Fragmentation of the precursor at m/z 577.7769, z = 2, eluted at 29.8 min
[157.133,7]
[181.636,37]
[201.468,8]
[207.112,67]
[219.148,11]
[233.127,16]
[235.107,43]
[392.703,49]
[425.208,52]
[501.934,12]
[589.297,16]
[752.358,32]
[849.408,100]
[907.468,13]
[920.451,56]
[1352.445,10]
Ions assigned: y5 at 589.30, y6 +Y at 752.36, y7 +P at 849.41, y7++ at 425.21, y8 +A at 920.45, b2 +AY at 235.11, a2 at 207.11
Potential peptides:
1. AYAPYDDLAR - 90%
Modified residues: none
Elemental formula: C52H75N13O17
Calculated monoisotopic mass: 1153.5404 Da
Bonds covered: 4 of 9
Neutral mass: 1153.539 Da
Specificity: one end was not made by the enzyme

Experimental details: Sample source (organism): Saccharomyces cerevisiae. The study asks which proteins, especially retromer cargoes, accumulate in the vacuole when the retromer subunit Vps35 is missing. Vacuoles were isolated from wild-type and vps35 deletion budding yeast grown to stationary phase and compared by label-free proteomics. The sample: strain: BY4741; material: isolated vacuoles; genotype: wild type; time: stationary phase. The digest was prepared with trypsin. The instrument was Orbitrap Eclipse, and the fragmentation method was HCD.